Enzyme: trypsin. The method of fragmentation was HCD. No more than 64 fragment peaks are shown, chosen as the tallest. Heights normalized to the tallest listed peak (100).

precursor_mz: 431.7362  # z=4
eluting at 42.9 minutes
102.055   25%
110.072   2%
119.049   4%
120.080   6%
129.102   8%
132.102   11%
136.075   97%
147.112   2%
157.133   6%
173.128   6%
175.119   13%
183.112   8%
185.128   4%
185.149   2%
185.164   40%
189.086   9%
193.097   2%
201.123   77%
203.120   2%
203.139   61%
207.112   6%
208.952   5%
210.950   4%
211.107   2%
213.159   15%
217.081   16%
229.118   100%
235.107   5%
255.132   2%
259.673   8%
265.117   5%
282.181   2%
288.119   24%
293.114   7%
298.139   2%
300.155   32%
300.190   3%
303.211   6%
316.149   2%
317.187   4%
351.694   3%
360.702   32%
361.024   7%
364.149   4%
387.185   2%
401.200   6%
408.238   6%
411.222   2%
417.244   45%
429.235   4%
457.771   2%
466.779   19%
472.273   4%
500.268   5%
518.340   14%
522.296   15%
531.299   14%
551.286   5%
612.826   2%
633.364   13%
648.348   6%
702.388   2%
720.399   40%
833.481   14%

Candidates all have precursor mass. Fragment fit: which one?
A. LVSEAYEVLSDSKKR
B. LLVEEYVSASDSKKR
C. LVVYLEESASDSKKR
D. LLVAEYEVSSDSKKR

LVSEAYEVLSDSKKR, listed as A. Count of matched b and y ions: 18 for A, 8 for B, 9 for C and 8 for D.

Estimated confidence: confident, 99%
Peaks accounted for:
102.055 imm E
136.075 imm Y
173.128 internal-LS-28
175.119 y1
183.112 internal-LS-18
185.164 a2
189.086 internal-SE-28
201.123 internal-LS
207.112 internal-AY-28
211.107 internal-EV-18
213.159 b2
217.081 internal-SE
229.118 internal-EV
235.107 internal-AY
259.673 y4(2+)
265.117 internal-YE-28
282.181 b3-18
288.119 internal-SEA
293.114 internal-YE
298.139 internal-VSE-18
300.190 b3
303.211 y2
316.149 internal-VSE
317.187 y5(2+)
351.694 y6-18(2+)
360.702 y6(2+)
364.149 internal-EAY
387.185 internal-VSEA
408.238 y7-18(2+)
411.222 b4-18
417.244 y7(2+)
429.235 b4
457.771 y8-18(2+)
466.779 y8(2+)
472.273 a5
500.268 b5
518.340 y4
522.296 y9-18(2+)
531.299 y9(2+)
612.826 y10(2+)
633.364 y5
648.348 y11(2+)
702.388 y6-18
720.399 y6
833.481 y7